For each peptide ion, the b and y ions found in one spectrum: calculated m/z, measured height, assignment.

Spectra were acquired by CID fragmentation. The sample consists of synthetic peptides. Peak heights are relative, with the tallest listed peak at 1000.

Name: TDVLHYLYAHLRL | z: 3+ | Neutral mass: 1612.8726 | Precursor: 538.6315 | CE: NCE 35
# ProductMz  RA  Annotation
201.1472  10  y3²⁺
217.0819  100  b2
269.6766  90  y4²⁺
283.6503  30  b5²⁺
288.2030  60  y2
305.1952  60  y5²⁺
316.1503  150  b3
365.1819  20  b6²⁺
386.7269  70  y6²⁺
401.2871  140  y3
421.7240  50  b7²⁺
429.2344  110  b4
443.2689  100  y7²⁺
503.2556  440  b8²⁺
524.8005  510  y8²⁺
566.2933  70  b5
593.3300  1000  y9²⁺
607.3036  60  b10²⁺
609.3831  160  y5
649.8720  750  y10²⁺
663.8457  20  b11²⁺
699.4062  730  y11²⁺
729.3566  120  b6
741.8962  160  b12²⁺
756.9197  100  y12²⁺
772.4464  130  y6
842.4407  80  b7
885.5305  90  y7
1005.5040  60  b8
1048.5939  80  y8
1076.5411  30  b9
$$$$

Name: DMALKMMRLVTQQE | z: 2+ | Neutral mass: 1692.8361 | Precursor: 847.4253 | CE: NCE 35
# ProductMz  RA  Annotation
247.0747  40  b2
276.1190  100  y2
318.1118  170  b3
404.1776  50  y3
411.1895  30  b7²⁺
431.1959  60  b4
489.2401  30  b8²⁺
505.2253  170  y4
545.7821  20  b9²⁺
559.2908  30  b5
568.2836  40  y9²⁺
595.3163  50  b10²⁺
604.2937  100  y5
632.3311  130  y10²⁺
645.8401  50  b11²⁺
688.8730  110  y11²⁺
690.3314  150  b6
709.8694  260  b12²⁺
717.3777  180  y6
724.3916  260  y12²⁺
773.8987  570  b13²⁺
789.9119  510  y13²⁺
821.3718  150  b7
873.4789  180  y7
977.4729  180  b8
1004.5193  310  y8
1090.5570  190  b9
1135.5598  550  y9
1189.6254  1000  b10
1263.6548  200  y10
1290.6731  130  b11
1376.7389  20  y11
1418.7317  240  b12
1447.7760  20  y12
$$$$

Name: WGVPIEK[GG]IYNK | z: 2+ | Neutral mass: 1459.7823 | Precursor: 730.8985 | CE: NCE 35
# ProductMz  RA  Annotation
244.1080  210  b2
261.1557  50  y2
343.1765  1000  b3
390.2242  10  y5²⁺
424.2191  80  y3
440.2292  10  b4
454.7455  10  y6²⁺
537.3031  60  y4
553.3133  30  b5
559.8138  700  y8²⁺
600.8242  30  b9²⁺
609.3481  180  y9²⁺
637.8588  30  y10²⁺
657.8457  70  b10²⁺
682.3559  70  b6
779.4410  90  y5
908.4836  110  y6
924.4938  30  b7
1021.5677  40  y7
1037.5779  70  b8
1118.6205  940  y8
1200.6411  50  b9
1217.6888  20  y9
1274.7103  10  y10
1314.6841  30  b10
$$$$

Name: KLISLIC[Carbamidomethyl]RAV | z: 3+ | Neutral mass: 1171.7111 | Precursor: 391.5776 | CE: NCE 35
# ProductMz  RA  Annotation
221.6548  10  b4²⁺
253.1312  200  y4²⁺
278.1969  10  b5²⁺
309.6732  300  y5²⁺
334.7389  280  b6²⁺
345.2245  60  y3
355.2704  30  b3
366.2153  20  y6²⁺
409.7313  40  y7²⁺
414.7542  30  b7²⁺
442.3024  40  b4
466.2733  20  y8²⁺
492.8048  30  b8²⁺
505.2551  1000  y4
522.8154  20  y9²⁺
528.3234  130  b9²⁺
555.3865  800  b5
618.3392  90  y5
668.4705  80  b6
$$$$

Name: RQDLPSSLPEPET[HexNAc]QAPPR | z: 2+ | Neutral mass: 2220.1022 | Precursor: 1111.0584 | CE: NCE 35
# ProductMz  RA  Annotation
369.2245  70  y3
400.1939  700  b3
440.2616  40  y4
513.2780  260  b4
568.3202  20  y5
697.3628  30  b6
784.3948  70  b7
854.9230  10  y14²⁺
872.4472  680  y6
897.4789  190  b8
994.5316  80  b9
1001.4898  330  y7
1033.0078  10  y17²⁺
1098.5426  860  y8
1123.5742  680  b10
1220.6270  20  b11
1324.6379  290  y10
1349.6696  560  b12
1437.7220  90  y11
1524.7540  70  y12
1611.7860  70  y13
1708.8389  490  y14
1781.8552  30  b14
1821.9229  1000  y15
1852.8923  150  b15
1936.9498  70  y16
$$$$

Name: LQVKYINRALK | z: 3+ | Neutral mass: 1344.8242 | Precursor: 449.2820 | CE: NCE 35
# ProductMz  RA  Annotation
130.6021  20  y2²⁺
147.1128  30  y1
242.1499  230  b2
341.2183  50  b3
357.7347  40  y6²⁺
430.2554  110  b7²⁺
439.2664  190  y7²⁺
487.3351  10  y4
503.3138  300  y8²⁺
508.3060  20  b8²⁺
543.8246  110  b9²⁺
552.8480  1000  y9²⁺
600.3666  280  b10²⁺
601.3780  90  y5
616.8773  220  y10²⁺
632.3766  10  b5
714.4621  20  y6
859.5036  50  b7
877.5254  70  y7
$$$$